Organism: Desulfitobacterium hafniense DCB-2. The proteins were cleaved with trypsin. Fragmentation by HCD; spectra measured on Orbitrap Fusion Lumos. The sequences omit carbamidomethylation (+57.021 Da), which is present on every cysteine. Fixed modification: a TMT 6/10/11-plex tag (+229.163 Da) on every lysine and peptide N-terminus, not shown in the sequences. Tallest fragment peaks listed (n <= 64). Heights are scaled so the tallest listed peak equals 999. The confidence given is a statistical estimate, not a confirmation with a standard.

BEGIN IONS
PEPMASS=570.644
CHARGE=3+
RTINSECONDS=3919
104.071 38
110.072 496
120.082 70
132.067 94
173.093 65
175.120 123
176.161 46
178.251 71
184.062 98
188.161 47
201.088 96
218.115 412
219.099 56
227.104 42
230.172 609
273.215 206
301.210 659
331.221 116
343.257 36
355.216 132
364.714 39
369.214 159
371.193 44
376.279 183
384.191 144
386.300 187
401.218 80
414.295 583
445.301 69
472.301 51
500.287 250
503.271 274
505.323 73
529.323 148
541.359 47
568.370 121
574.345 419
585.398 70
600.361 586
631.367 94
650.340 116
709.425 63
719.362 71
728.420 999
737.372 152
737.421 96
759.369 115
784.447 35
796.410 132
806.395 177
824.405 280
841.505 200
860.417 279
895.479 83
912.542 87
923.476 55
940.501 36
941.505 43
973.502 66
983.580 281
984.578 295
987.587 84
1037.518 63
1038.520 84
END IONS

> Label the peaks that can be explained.
230.172: cleaved tag; 600.361: b4; 110.072: imm(H); 860.417: y8; 500.287: y4; 369.214: b5++; 529.323: b3; 384.191: y3-NH3; 175.120: y1; 759.369: y7; 737.421: b5; 401.218: y3; 973.502: y9; 709.425: a5; 472.301: b2; 343.257: b1

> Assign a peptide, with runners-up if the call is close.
{"IEGAHITGSDVPER": "very strong"}

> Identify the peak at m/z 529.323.
Ion b3 is the peak at m/z 529.323: the first 3 residues (IEG), charge 1+.

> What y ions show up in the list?
y1, y3, y4, y7, y8 and y9.

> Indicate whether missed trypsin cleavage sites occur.
No missed sites.

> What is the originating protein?
UDP-N-acetylmuramate--L-alanine ligase (murC, Q24ZG1), residues 25 to 38.